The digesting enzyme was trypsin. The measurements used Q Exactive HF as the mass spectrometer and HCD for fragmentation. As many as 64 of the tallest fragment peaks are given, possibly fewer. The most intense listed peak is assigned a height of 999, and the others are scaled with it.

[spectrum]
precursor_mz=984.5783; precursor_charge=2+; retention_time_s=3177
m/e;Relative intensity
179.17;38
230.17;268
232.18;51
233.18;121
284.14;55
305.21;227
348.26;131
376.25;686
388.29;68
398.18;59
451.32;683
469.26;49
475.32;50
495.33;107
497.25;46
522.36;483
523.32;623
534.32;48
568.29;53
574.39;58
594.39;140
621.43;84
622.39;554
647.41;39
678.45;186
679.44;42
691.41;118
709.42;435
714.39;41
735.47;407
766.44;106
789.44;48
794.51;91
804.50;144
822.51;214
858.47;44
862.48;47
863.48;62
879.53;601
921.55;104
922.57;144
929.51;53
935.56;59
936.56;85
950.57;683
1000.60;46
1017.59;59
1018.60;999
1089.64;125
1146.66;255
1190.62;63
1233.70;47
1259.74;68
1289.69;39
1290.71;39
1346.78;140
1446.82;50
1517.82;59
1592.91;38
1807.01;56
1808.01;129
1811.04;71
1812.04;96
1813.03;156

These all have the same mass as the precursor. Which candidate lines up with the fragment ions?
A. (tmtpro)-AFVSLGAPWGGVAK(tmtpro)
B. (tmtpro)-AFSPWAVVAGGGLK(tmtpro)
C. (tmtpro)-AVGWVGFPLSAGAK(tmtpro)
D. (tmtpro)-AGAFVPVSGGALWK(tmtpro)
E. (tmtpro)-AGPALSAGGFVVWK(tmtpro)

A: (tmtpro)-AFVSLGAPWGGVAK(tmtpro). Looking at matched b and y ions, we get 22 for A, 10 for B, 7 for C, 5 for D and 4 for E.

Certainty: 90%
Annotated peaks:
internal PW 284.14
cleaved tag 305.21
a1+ 348.26
b1+ 376.25
internal PWGG 398.18
y1+ 451.32
a2+ 495.33
internal PWGGV 497.25
y2+ 522.36
b2+ 523.32
internal PWGGVA 568.29
a3+ 594.39
y3+ 621.43
b3+ 622.39
y4+ 678.45
b4-H2O+ 691.41
b4+ 709.42
y5+ 735.47
a5+ 794.51
b5-H2O+ 804.50
b5+ 822.51
b6+ 879.53
y6+ 921.55
a7+ 922.57
b7+ 950.57
y7+ 1018.60
y8+ 1089.64
y9+ 1146.66
b9+ 1233.70
y10+ 1259.74
b10+ 1290.71
y11+ 1346.78
b12+ 1446.82
y13+ 1592.91